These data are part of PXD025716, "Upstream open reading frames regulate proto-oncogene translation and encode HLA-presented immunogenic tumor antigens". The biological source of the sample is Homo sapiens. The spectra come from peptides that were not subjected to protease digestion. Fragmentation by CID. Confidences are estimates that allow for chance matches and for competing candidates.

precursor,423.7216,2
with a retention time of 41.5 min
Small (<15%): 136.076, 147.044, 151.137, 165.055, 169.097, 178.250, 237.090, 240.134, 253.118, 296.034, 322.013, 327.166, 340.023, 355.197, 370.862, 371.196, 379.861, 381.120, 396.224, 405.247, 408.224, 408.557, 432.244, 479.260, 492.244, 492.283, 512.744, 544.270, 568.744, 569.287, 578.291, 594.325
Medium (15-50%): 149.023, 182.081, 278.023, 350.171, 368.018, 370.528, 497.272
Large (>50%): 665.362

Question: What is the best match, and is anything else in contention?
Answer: {"SPAVAAPAY": "high"}

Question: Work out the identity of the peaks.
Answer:
- 136.076: Y immonium
- 169.097: int. PA
- 182.081: y(1)
- 240.134: int. AAP
- 253.118: y(2)
- 350.171: y(3)
- 355.197: b(4)
- 408.224: b(5)-H2O
- 479.260: b(6)-H2O
- 492.244: y(5)
- 497.272: b(6)
- 594.325: b(7)
- 665.362: b(8)

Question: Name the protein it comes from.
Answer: Heat shock protein beta-1 (HSPB1, P04792), residues 65 to 73.

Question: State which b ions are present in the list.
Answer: b4, b6, b7 and b8.